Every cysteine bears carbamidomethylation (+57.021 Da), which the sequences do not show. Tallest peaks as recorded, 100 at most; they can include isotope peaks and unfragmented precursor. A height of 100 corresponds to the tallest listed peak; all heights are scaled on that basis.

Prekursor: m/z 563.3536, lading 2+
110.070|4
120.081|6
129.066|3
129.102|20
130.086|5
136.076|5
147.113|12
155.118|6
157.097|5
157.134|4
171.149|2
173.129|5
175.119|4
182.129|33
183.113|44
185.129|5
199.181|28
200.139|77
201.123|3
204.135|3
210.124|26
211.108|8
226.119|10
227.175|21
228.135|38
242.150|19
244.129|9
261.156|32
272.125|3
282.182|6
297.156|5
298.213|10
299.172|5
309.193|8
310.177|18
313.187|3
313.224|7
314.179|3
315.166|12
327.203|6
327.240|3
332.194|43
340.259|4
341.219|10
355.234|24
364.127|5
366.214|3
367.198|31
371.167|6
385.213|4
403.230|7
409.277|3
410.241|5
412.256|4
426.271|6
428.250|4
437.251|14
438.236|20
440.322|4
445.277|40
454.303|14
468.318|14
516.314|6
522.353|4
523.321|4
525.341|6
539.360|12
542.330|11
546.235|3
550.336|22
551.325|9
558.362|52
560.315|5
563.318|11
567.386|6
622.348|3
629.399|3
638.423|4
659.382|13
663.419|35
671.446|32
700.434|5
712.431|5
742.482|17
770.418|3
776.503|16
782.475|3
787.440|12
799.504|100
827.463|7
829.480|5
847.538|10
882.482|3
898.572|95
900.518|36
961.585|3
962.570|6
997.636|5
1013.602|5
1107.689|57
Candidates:
1. QVVGAILLANK, almost certain, 99%
Modifications: none; Monoisotopic mass: 1124.6917 Da; Precursor error: +0.8 ppm; Intensity explained: 68%; Bonds covered: 10 of 10; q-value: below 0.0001; Protein: Phosphodiesterase (g.20970, A0A1B6F756); Protein positions: 74-84; Observed mass: 1124.693 Da; Order not fixed by the main ion series: none
Peak labels: 129.066 internal GA, 129.102 y1-H2O, 130.086 y1-NH3, 147.113 y1, 157.097 internal VG, 157.134 internal AI-CO, 185.129 internal AI, 199.181 internal IL-CO, 200.139 a2, 210.124 b2-H2O, 211.108 b2-NH3, 227.175 internal IL, 228.135 b2, 242.150 internal GAI, 244.129 y2-NH3, 261.156 y2, 298.213 internal AIL, 299.172 internal LAN, 309.193 b3-H2O, 310.177 b3-NH3, 315.166 y3-NH3, 327.203 b3, 332.194 y3, 340.259 internal ILL, 341.219 internal VGAI, 355.234 internal GAIL, 366.214 b4-H2O, 367.198 b4-NH3, 412.256 internal LLAN, 428.250 y4-NH3, 437.251 b5-H2O, 438.236 b5-NH3, 445.277 y4, 550.336 b6-H2O, 558.362 y5, 663.419 b7-H2O, 671.446 y6, 742.482 y7, 776.503 b8-H2O, 782.475 y8-NH3, 799.504 y8, 847.538 b9-H2O, 898.572 y9, 961.585 b10-H2O, 962.570 b10-NH3, 997.636 y10

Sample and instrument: Recorded for this sample: organism: Cuerna striata; material: spermatostyles (pooled from several males); extract: SDS-PAGE gel slice, in-gel tryptic digest; fraction: gel slice 2. Proteolysis: trypsin. MS used: Orbitrap Fusion Lumos.